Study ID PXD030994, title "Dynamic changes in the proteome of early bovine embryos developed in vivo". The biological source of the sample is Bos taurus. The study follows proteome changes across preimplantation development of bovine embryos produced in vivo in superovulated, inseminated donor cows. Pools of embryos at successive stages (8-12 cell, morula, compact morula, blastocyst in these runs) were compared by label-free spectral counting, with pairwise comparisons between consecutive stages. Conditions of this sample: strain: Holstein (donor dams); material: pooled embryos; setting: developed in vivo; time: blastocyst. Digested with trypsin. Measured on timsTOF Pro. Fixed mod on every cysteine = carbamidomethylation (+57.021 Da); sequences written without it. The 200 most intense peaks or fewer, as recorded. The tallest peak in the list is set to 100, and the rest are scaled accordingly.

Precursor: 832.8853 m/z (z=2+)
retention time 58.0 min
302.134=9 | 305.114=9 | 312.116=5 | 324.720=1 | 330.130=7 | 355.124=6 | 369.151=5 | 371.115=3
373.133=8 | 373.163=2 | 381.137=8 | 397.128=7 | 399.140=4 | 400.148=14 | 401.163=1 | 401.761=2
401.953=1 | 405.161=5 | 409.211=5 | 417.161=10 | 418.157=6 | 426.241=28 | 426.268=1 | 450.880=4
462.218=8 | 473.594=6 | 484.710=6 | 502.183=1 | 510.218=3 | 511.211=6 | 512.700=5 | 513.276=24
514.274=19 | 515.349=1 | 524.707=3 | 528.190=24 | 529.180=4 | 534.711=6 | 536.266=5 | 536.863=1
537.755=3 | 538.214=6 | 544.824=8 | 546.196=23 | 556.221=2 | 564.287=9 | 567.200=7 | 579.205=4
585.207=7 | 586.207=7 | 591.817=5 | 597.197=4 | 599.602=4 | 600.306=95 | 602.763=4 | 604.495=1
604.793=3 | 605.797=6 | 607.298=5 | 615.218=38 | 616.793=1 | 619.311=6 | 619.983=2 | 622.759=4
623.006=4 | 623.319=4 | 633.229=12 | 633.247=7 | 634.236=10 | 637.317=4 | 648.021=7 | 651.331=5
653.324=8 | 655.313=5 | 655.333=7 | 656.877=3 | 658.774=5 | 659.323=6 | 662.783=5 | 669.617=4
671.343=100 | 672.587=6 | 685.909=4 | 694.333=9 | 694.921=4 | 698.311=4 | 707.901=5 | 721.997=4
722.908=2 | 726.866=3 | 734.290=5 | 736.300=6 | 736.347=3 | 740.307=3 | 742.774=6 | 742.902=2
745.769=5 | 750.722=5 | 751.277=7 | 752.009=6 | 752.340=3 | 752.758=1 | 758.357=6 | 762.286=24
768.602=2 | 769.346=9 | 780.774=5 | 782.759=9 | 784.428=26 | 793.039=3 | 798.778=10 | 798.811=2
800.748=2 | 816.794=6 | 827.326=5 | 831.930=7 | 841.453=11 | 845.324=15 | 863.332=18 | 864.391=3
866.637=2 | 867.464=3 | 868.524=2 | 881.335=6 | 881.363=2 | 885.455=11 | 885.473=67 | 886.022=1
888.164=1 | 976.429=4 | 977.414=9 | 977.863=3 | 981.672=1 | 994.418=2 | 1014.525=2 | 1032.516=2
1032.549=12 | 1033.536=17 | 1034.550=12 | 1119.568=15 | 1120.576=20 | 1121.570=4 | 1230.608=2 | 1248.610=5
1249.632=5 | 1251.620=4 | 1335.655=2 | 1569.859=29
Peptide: [+42.0106]-AESSESFTLASSPGPR - very high
Elemental formula: C70H109N19O28 | Monoisotopic mass: 1663.7689 Da | Matched intensity: 50% | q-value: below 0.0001 | From protein: DNA replication licensing factor MCM2 (MCM2, A0AAA9RUK3) | Location: 2-17 | Taxon: Bos taurus | Neutral mass: 1663.756 Da
Fragment ions:
m/z 671.343: y7
m/z 600.306: y6
m/z 885.473: y9
m/z 615.218: b6-H2O
m/z 426.241: y4
m/z 784.428: y8
m/z 513.276: y5
m/z 528.190: b5-H2O
m/z 762.286: b7-H2O
m/z 546.196: b5
m/z 1120.576: y11 iso1
m/z 863.332: b8-H2O
m/z 1119.568: y11
m/z 1032.549: y10
m/z 633.229: b6
m/z 634.236: b6 iso1
m/z 417.161: b4
m/z 302.134: a3
m/z 653.324: y7-H2O
m/z 330.130: b3
m/z 881.335: b8
m/z 659.323: y13-H2O(2+)
m/z 312.116: b3-H2O
m/z 409.211: y4-NH3
m/z 1248.610: y12
m/z 1121.570: y11 iso2
m/z 976.429: b9-H2O
m/z 867.464: y9-H2O
m/z 1230.608: y12-H2O
m/z 1335.655: y13
m/z 994.418: b9
m/z 1014.525: y10-H2O